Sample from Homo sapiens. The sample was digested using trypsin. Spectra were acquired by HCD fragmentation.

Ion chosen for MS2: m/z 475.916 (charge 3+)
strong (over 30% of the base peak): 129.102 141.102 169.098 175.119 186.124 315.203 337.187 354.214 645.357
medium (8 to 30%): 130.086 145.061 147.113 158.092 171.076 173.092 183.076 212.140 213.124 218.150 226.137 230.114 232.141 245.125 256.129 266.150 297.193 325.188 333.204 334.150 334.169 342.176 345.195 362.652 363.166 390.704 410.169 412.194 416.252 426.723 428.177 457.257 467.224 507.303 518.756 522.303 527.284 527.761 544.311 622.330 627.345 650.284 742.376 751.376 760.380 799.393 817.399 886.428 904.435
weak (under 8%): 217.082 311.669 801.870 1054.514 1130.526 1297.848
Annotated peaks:
147.113,y1 +K
218.150,y2 +A
315.203,y3 +P
416.252,y4 +T
544.311,y5 +Q
645.357,y6 +T
760.380,y7 +D
817.399,y8 +G
904.435,y9 +S
186.124,b2 +GK
354.214,b4 +PA
226.137,b5 2+ +P
522.303,b6 +A
129.102,y1-H2O
130.086,y1-NH3
297.193,y3-H2O
527.284,y5-NH3
627.345,y6-H2O
742.376,y7-H2O
799.393,y8-H2O
886.428,y9-H2O
1054.514,y11-H2O
527.761,y11-H2O 2+
169.098,b2-NH3
266.150,b3-NH3
337.187,b4-NH3
145.061,int. SG
217.082,int. DT
230.114,int. TQ
256.129,int. PAS
428.177,int. PASGD
Candidate: GKPAPASGDTQTPAK
Match probability: 0.99
Lower-ranked matches: none in contention
Mods: none; Theoretical neutral mass: 1424.7260 Da; Matched intensity: 61%; Cleavages seen: 12 of 14; Observed mass: 1424.726 Da; Order not shown by the fragments: G1-K2, P3-A4